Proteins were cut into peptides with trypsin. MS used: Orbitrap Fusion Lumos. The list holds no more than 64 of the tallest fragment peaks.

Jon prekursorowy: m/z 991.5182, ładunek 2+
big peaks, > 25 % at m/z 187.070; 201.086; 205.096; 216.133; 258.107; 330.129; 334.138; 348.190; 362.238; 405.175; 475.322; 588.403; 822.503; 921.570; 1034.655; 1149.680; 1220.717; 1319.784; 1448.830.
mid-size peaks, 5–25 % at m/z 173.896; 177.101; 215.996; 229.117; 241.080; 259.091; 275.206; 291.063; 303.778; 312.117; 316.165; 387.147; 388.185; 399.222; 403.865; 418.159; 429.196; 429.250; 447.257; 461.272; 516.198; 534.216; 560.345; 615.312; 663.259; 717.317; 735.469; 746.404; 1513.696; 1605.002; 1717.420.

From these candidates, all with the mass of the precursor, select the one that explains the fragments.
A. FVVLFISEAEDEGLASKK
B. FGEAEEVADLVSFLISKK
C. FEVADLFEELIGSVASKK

(B)

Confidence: 99%
Fragment annotation: 177.101 a2, 187.070 int. GE, 201.086 int. EA, 205.096 b2, 216.133 int. SK, 229.117 int. EV, 241.080 int. EE-H2O, 258.107 int. GEA, 259.091 int. EE, 275.206 y2, 312.117 int. EAE-H2O, 330.129 int. EAE, 334.138 b3, 348.190 int. SFL, 362.238 y3, 387.147 int. GEAE, 399.222 int. VADL, 405.175 b4, 429.196 int. AEEV, 447.257 int. LVSF, 461.272 int. SFLI, 475.322 y4, 534.216 b5, 588.403 y5, 663.259 b6, 735.469 y6, 822.503 y7, 921.570 y8, 1034.655 y9, 1149.680 y10, 1220.717 y11, 1319.784 y12, 1448.830 y13